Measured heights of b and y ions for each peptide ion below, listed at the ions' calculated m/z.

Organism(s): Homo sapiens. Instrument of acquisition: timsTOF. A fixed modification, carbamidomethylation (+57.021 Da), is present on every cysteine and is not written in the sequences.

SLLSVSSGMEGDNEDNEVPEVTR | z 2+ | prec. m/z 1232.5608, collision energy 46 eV
1. 276.167 [1975] <y2>
2. 314.207 [774] <b3>
3. 375.235 [2180] <y3>
4. 401.239 [1122] <b4>
5. 500.308 [1090] <b5>
6. 504.278 [1232] <y4>
7. 587.340 [1279] <b6>
8. 601.330 [9999] <y5>
9. 700.399 [932] <y6>
10. 731.393 [537] <b8>
11. 829.441 [1327] <y7>
12. 862.434 [1153] <b9>
13. 943.484 [1579] <y8>
14. 991.477 [663] <b10>
15. 1058.511 [474] <y9>
16. 1163.525 [1058] <b12>
17. 1301.597 [569] <y11>
18. 1406.610 [379] <b14>
19. 1473.645 [948] <y13>

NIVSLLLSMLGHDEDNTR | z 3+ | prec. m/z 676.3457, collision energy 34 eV
1. 327.203 [3313] <b3>
2. 637.775 [9999] <y11²⁺>
3. 750.859 [7900] <y13²⁺>
4. 850.917 [4904] <y15²⁺>
5. 900.451 [4521] <y16²⁺>
6. 943.386 [2676] <y8>
7. 971.559 [2676] <b9>
8. 1056.470 [4077] <y9>

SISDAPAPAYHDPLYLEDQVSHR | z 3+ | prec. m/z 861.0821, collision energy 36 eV
1. 288.155 [3332] <b3>
2. 399.210 [5761] <y3>
3. 403.182 [2016] <b4>
4. 474.219 [3745] <b5>
5. 492.249 [5307] <y8²⁺>
6. 498.278 [1893] <y4>
7. 571.272 [3086] <b6>
8. 573.781 [5927] <y9²⁺>
9. 626.337 [2386] <y5>
10. 630.323 [4033] <y10²⁺>
11. 642.309 [2469] <b7>
12. 678.849 [2756] <y11²⁺>
13. 718.346 [3252] <b14²⁺>
14. 736.362 [4033] <y12²⁺>
15. 741.364 [3703] <y6>
16. 799.878 [3662] <b15²⁺>
17. 856.420 [6337] <b16²⁺>
18. 870.406 [3086] <y7>
19. 886.424 [4609] <y14²⁺>
20. 970.469 [4731] <y16²⁺>
21. 973.463 [1933] <b10>
22. 978.455 [3003] <b18²⁺>
23. 983.490 [1810] <y8>
24. 1005.987 [3332] <y17²⁺>
25. 1054.513 [9999] <y18²⁺>
26. 1090.032 [1893] <y19²⁺>
27. 1092.018 [3703] <b20²⁺>
28. 1147.545 [3374] <y20²⁺>
29. 1191.062 [7778] <y21²⁺>
30. 1225.548 [1522] <b12>
31. 1356.691 [2098] <y11>

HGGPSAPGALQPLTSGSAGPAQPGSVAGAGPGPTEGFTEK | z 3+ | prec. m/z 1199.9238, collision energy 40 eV
1. 507.231 [7343] <b6>
2. 581.293 [4956] <y5>
3. 829.905 [6284] <y18²⁺>
4. 845.426 [5307] <b10>
5. 906.455 [4868] <b21²⁺>
6. 970.485 [3008] <b22²⁺>
7. 973.485 [8671] <b11>
8. 1062.510 [3806] <y10>
9. 1091.038 [6015] <b25²⁺>
10. 1119.532 [6635] <y11>
11. 1176.091 [4956] <b27²⁺>
12. 1240.120 [9999] <b29²⁺>
13. 1268.631 [9115] <b30²⁺>
14. 1318.627 [3274] <y14>
15. 1417.696 [5663] <y15>
16. 1444.718 [5307] <b34²⁺>
17. 1561.749 [2566] <y17>
18. 1643.814 [2920] <b19>

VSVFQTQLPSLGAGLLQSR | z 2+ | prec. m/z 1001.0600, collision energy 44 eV
1. 286.176 [801] <b3>
2. 390.210 [1061] <y3>
3. 433.245 [1360] <b4>
4. 503.294 [1247] <y4>
5. 561.303 [745] <b5>
6. 616.378 [2215] <y5>
7. 662.351 [931] <b6>
8. 673.399 [2458] <y6>
9. 744.436 [1322] <y7>
10. 790.409 [2905] <b7>
11. 801.458 [2160] <y8>
12. 903.493 [5864] <b8>
13. 914.542 [1676] <y9>
14. 1000.546 [2179] <b9>
15. 1001.574 [2104] <y10>
16. 1098.627 [9999] <y11>
17. 1200.662 [1043] <b11>
18. 1211.711 [1006] <y12>
19. 1328.721 [1080] <b13>
20. 1339.769 [1750] <y13>
21. 1440.817 [969] <y14>
22. 1498.826 [670] <b15>
23. 1568.875 [1825] <y15>

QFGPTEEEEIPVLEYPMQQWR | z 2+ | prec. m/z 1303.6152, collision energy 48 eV
1. 489.257 [6074] <y3>
2. 1008.472 [4936] <y7>
3. 1047.427 [6581] <b9>
4. 1160.511 [9999] <b10>
5. 1446.720 [6962] <y11>

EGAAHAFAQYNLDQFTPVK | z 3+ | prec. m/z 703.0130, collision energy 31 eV
1. 246.181 [773] <y2>
2. 258.108 [1319] <b3>
3. 329.146 [752] <b4>
4. 342.659 [1598] <b7²⁺>
5. 343.234 [3608] <y3>
6. 360.208 [2453] <y6²⁺>
7. 378.177 [1700] <b8²⁺>
8. 417.721 [1361] <y7²⁺>
9. 442.206 [649] <b9²⁺>
10. 444.282 [1577] <y4>
11. 466.204 [1546] <b5>
12. 474.263 [1268] <y8²⁺>
13. 523.738 [1443] <b10²⁺>
14. 531.285 [1639] <y9²⁺>
15. 537.242 [2639] <b6>
16. 580.760 [2619] <b11²⁺>
17. 591.350 [1361] <y5>
18. 612.817 [1546] <y10²⁺>
19. 637.302 [1175] <b12²⁺>
20. 676.846 [990] <y11²⁺>
21. 684.310 [1196] <b7>
22. 694.815 [1165] <b13²⁺>
23. 719.409 [3784] <y6>
24. 755.347 [4040] <b8>
25. 758.844 [773] <b14²⁺>
26. 832.379 [1876] <b15²⁺>
27. 834.436 [9999] <y7>
28. 882.902 [1113] <b16²⁺>
29. 883.406 [4731] <b9>
30. 889.947 [1382] <y15²⁺>
31. 931.429 [721] <b17²⁺>
32. 947.520 [3928] <y8>
33. 980.963 [536] <b18²⁺>
34. 989.495 [670] <y18²⁺>
35. 1046.469 [1598] <b10>
36. 1061.563 [2536] <y9>
37. 1160.512 [928] <b11>
38. 1224.626 [752] <y10>
39. 1273.596 [453] <b12>
40. 1388.623 [773] <b13>

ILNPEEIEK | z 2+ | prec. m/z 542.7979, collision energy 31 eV
1. 227.175 [669] <b2>
2. 276.155 [409] <y2>
3. 341.218 [1605] <b3>
4. 389.239 [951] <y3>
5. 438.271 [156] <b4>
6. 518.282 [2549] <y4>
7. 567.314 [397] <b5>
8. 647.325 [661] <y5>
9. 696.356 [460] <b6>
10. 744.377 [9999] <y6>
11. 809.440 [338] <b7>
12. 858.420 [8798] <y7>
13. 938.483 [460] <b8>
14. 971.504 [2505] <y8>

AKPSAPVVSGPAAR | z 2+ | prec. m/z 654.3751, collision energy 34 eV
1. 200.139 [5414] <b2>
2. 455.261 [3374] <b5>
3. 471.267 [1708] <y5>
4. 552.314 [2707] <b6>
5. 558.299 [2417] <y6>
6. 651.382 [1999] <b7>
7. 657.368 [9164] <y7>
8. 756.436 [3166] <y8>
9. 837.483 [1459] <b9>
10. 853.489 [9999] <y9>
11. 924.526 [3374] <y10>
12. 1011.558 [2583] <y11>
13. 1108.611 [4333] <y12>
14. 1133.631 [3542] <b13>

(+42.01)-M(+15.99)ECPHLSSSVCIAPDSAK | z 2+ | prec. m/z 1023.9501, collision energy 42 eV
1. 517.262 [9999] <y5>
2. 588.299 [4250] <y6>
3. 1000.386 [6000] <b8>
4. 1186.487 [8876] <b10>
5. 1221.578 [8876] <y12>

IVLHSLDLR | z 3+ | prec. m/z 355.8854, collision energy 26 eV
1. 288.203 [9999] <y2>
2. 332.213 [3332] <b6²⁺>
3. 370.706 [9242] <y6²⁺>
4. 403.230 [2705] <y3>
5. 427.248 [8681] <y7²⁺>
6. 516.314 [3144] <y4>
7. 603.346 [8051] <y5>
8. 740.405 [3647] <y6>